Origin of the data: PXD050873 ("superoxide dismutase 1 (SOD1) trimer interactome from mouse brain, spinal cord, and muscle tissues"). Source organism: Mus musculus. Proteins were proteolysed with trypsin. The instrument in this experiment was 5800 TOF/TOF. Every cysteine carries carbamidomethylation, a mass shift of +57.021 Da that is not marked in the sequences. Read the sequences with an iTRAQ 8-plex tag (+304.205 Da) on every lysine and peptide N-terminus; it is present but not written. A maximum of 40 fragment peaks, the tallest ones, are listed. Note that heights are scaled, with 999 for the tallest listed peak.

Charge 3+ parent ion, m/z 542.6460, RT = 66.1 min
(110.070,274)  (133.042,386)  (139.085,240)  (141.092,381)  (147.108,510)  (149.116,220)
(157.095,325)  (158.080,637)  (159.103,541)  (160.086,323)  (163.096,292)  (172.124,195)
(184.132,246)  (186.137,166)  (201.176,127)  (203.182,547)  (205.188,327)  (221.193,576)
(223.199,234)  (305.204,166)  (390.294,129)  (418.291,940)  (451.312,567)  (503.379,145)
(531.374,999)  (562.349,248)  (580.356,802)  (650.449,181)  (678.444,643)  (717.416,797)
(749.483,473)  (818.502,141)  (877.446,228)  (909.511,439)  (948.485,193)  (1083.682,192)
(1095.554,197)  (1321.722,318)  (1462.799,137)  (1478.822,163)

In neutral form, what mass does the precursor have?
1624.916 Da [(m/z − 1.00728) × 3].

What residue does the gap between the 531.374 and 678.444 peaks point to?
The gap comes to 147.070. The residue that fits is phenylalanine (F), residue mass 147.068.

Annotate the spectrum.
451.312: y1+; 580.356: y2+; 717.416: y3+; 877.446: y4+; 948.485: y5+; 1095.554: y6+; 418.291: b1+; 531.374: b2+; 678.444: b3+; 749.483: b4+; 909.511: b5+; 562.349: y2-H2O+; 390.294: a1+; 503.379: a2+; 650.449: a3+; 110.070: immonium H; 133.042: immonium C(cam)

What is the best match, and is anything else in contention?
LIFACHEK (confidence 0.99)

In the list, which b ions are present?
b1, b2, b3, b4 and b5.

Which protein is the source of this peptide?
Protein S100-A9 (S100a9, P31725), residues 87 to 94.

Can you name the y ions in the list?
y1, y2, y3, y4, y5 and y6.

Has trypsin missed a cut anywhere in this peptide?
There are none.